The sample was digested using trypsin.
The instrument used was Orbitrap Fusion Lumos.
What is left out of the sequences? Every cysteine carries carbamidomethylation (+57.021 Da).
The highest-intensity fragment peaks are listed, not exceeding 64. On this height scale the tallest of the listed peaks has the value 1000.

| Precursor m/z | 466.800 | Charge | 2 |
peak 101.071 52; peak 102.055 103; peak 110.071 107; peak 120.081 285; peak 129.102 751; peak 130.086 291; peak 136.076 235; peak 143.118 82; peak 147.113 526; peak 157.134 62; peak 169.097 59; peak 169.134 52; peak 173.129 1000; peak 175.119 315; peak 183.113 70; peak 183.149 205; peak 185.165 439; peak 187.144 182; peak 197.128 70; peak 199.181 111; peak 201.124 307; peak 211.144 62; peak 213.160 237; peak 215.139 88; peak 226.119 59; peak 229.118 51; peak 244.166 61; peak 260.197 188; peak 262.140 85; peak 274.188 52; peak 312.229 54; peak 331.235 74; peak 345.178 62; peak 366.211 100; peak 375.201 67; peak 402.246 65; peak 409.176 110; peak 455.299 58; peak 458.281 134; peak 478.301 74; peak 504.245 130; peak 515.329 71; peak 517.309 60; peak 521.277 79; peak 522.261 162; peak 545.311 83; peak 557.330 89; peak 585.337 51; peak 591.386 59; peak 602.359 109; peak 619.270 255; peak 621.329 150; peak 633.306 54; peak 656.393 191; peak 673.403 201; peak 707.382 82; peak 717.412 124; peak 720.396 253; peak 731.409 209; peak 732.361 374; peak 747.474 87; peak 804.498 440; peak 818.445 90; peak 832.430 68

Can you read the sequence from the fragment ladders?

The precursor has m/z 466.800 and charge 2+, which gives a neutral mass of 931.585 Da.

Series: y; read from: C-terminus; start: water plus a proton (19.018):
y1 147.113: +128.095 = K
y2 260.197: +113.084 = L/I
y3 331.235: +71.038 = A
y4 478.301: +147.066 = F
y5 591.386: +113.085 = L/I
y 747.474: +156.088 = a gap that may be R, or G + V (this step gives no order)
y 804.498: +57.024 = G
MH+ exceeds the last y ion by 128.09, corresponding to K

b ions read from the N-terminal end; the starting point is a proton (1.007):
b 455.299: +454.292 = an unread stretch
b 602.359: +147.060 = F
b 673.403: +71.044 = A
How far from the last b ion to MH+ minus water? 241.18 = a gap that may be K + L/I (this step gives no order)

Putting the steps together: KG[156.088]LFALK. This is not a full sequence. Any L could be I.

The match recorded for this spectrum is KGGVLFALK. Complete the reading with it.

- GV: calculated 156.090, observed 156.088
The peptide's calculated mass is 931.585 Da.

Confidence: 99%
Marked peaks: y(1)-H2O (129.102), y(1) (147.113), y(8) (804.498), y(1)-NH3 (130.086), imm F (120.081), b(7) (673.403), y(2) (260.197), precursor-NH3^2 (458.281), b(6) (602.359), y(7) (747.474), y(4) (478.301), y(3) (331.235), b(2)-NH3 (169.097), b(3)-NH3 (226.119), y(5) (591.386), b(5) (455.299), b(6)-NH3 (585.337)